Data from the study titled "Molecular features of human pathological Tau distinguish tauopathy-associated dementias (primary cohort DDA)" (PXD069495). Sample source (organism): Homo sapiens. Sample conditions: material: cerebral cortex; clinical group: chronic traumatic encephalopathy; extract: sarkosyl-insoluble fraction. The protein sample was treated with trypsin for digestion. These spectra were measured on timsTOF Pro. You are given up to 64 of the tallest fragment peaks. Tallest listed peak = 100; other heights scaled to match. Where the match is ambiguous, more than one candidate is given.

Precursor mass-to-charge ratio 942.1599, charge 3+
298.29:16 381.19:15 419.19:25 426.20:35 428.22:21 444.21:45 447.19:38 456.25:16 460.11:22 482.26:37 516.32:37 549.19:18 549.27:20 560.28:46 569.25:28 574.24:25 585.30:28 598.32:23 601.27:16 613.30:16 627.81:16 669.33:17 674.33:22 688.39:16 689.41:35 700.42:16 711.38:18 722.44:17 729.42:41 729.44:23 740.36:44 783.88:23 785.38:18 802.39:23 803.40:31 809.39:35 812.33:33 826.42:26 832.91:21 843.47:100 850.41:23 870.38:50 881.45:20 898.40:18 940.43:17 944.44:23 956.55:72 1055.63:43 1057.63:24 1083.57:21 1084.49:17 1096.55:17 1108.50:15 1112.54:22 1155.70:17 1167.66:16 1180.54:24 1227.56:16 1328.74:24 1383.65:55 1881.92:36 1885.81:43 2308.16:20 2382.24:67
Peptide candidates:
  VDTQPGAAGEAVSEALC(pam)VVLNNVELVR (0.90)
Molecular formula: C120H202N34O42S | Calculated monoisotopic mass: 2823.4437 Da | Mass error: +5.0 ppm | Share of listed intensity explained: 29% | Protein match: BAI1-associated protein 3 (BAIAP3, O94812) | Position in protein: 788-814 | Taxon: Homo sapiens | Observed mass: 2823.458 Da
Assignments: b4-H2O = 426.20, b4 = 444.21, y4 = 516.32, b7 = 669.33, y6 = 729.42, b8 = 740.36, y7 = 843.47, y8 = 956.55, y9 = 1055.63, b12 = 1096.55, y11 = 1328.74, b15 = 1383.65